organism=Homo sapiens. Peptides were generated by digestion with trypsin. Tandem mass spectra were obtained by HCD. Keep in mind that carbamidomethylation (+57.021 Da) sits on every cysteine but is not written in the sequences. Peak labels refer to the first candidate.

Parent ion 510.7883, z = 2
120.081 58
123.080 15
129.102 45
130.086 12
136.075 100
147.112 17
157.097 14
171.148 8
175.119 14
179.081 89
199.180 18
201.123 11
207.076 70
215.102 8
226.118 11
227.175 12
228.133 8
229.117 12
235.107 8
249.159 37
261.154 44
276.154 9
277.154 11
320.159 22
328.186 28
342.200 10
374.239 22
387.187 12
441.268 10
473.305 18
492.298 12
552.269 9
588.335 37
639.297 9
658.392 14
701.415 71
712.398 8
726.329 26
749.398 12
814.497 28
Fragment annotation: [(129.102, "y1-H2O"), (130.086, "y1-NH3"), (136.075, "imm. Y"), (147.112, "y1"), (179.081, "a1"), (199.180, "int(LL-CO)"), (201.123, "int(LD-CO)"), (207.076, "b1"), (215.102, "int(DV)"), (227.175, "int(LL)"), (228.133, "int(LN)"), (229.117, "int(LD)"), (261.154, "y2"), (320.159, "b2"), (328.186, "int(LDV)"), (342.200, "int(LLD)"), (374.239, "y3"), (441.268, "int(LLDV)"), (473.305, "y4"), (588.335, "y5"), (701.415, "y6"), (814.497, "y7")]
Best hit: [+43.0058]-YLLDVLNK
Certainty: very strong
Alternative assignments: nothing close
Mods: carbamylation on the N-terminus; Calculated monoisotopic mass: 1019.5651 Da; Precursor mass error: -3.0 ppm; Intensity explained: 71%; Measured neutral mass: 1019.562 Da